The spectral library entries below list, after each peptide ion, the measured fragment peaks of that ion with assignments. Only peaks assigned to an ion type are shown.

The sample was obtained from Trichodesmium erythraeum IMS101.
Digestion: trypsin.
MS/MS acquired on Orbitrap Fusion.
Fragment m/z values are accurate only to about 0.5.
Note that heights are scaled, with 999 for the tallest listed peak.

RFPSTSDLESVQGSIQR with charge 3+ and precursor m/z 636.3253
175.08	141	y1
245.08	109	b4 2+
276.07	62	a2
286.10	146	b2-H2O or y2-NH3
303.16	50	y2
304.12	52	b2
416.21	54	y3
488.14	67	b4
503.23	164	y4
517.17	71	b9 2+
542.13	58	y5-H2O
560.20	524	y5
560.70	62	b10 2+
670.33	49	y6-H2O
671.22	198	y6-NH3
688.27	502	y6
689.30	148	y6 isotope
787.32	118	y7
791.28	999	b7
792.23	283	b7 isotope
874.43	193	y8
875.32	79	y8 isotope
904.33	232	b8
905.42	112	b8 isotope
1003.46	136	y9
1004.36	55	y9 isotope
1033.42	132	b9
1102.41	327	b10-H2O
1103.41	191	b10-H2O isotope
1120.44	81	b10
Certainty: firm